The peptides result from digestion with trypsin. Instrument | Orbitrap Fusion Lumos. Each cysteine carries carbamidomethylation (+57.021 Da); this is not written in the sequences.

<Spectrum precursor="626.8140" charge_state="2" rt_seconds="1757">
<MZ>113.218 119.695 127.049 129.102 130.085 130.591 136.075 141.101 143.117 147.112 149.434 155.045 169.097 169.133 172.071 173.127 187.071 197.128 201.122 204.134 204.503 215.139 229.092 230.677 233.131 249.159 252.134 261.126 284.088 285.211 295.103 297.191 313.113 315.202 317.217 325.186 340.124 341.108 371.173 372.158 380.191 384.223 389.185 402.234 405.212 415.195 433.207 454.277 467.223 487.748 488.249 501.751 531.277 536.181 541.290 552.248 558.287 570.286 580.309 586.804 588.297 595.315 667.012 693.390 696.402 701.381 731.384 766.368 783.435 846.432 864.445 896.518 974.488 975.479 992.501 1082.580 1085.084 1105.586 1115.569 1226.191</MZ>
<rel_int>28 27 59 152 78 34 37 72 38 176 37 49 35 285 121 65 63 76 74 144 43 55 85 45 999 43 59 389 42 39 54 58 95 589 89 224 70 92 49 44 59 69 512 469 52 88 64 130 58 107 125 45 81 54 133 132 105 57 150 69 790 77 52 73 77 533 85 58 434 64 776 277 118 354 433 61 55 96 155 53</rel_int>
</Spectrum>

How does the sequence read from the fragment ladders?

The precursor is at m/z 626.8140, its charge is 2+, and its neutral mass is 1251.613 Da.

y-ion ladder, read starting at the C-terminus, from H2O plus a proton (19.018):
y1 147.112: +128.094 = K
y3 315.202: +168.090 = a gap, perhaps A + P
y4 402.234: +87.032 = S
y5 531.277: +129.043 = E
y6 588.297: +57.020 = G
y7 701.381: +113.084 = L/I
y8 864.445: +163.064 = Y
y9 992.501: +128.056 = Q
y10 1105.586: +113.085 = L/I
Step from the last y ion to MH+: 147.03 = M(+15.99)

b ions read from the N-terminal end; the starting point is a proton (1.007):
b2 261.126: +260.119 = a gap, perhaps L/I + M(+15.99), or P + Y
b3 389.185: +128.059 = Q
b4 552.248: +163.063 = Y

What the steps support is M(+15.99)LQYLGES[168.090 Da]K; they leave the rest open. Leu and Ile weigh the same, so both are written L.

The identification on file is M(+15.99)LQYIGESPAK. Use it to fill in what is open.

The gap of 168.090 is PA, calculated 168.090.
Calculated mass 1251.617 Da; observed 1251.613 Da.

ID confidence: very strong, 99%
Peaks accounted for: a2 233.131 | y6 588.297 | y8 864.445 | y3 315.202 | y7 701.381 | b3 389.185 | y4 402.234 | y9 992.501 | b2 261.126 | y9-NH3 975.479 | b3-CH4SO 325.186 | y1 147.112 | y1-H2O 129.102 | b4 552.248 | b4-CH4SO 488.249 | y9-H2O 974.488 | y9-H2O++ 487.748 | y10 1105.586 | y5 531.277 | y1-NH3 130.085 | b2-CH4SO 197.128 | y2-NH3 201.122 | int PA-CO 141.101 | y4-H2O 384.223 | y8-H2O 846.432 | int GE 187.071 | y3-H2O 297.191 | y6-H2O 570.286 | int LQY 405.212 | b3-H2O 371.173 | b3-NH3 372.158 | Y immonium 136.075 | int PA 169.097
Probable second peptide in the scan: GNGELSEIHIGK (2+), giving b2 172.071 | y2 204.134 | b3 229.092 | y3 317.217 | y4 454.277 | y6 696.402 | y7 783.435 | y8 896.518 | y10 1082.580